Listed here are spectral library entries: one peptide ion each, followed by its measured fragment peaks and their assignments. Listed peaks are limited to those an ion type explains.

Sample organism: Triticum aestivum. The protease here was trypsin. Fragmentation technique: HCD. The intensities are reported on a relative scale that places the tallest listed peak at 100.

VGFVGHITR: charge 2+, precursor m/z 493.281
110.072 41 imm. H
120.081 100 imm. F
129.102 33 a2
157.098 5 b2
158.093 4 y1-17
175.120 26 y1
177.103 8 GF-28 internal
195.089 8 GH internal
197.130 4 IT-18 internal
205.098 6 GF internal
215.140 6 IT internal
251.152 4 HI internal
259.144 6 y2-17
263.659 6 y4^2
276.168 7 y2
292.169 9 y5^2
304.167 9 b3
341.703 6 y6^2
389.251 6 y3
415.238 5 y7^2
443.751 11 y8^2
526.312 7 y4
583.333 46 y5
665.375 4 y6-17
682.401 17 y6
829.466 6 y7
886.492 16 y8
Certainty: firm, 99%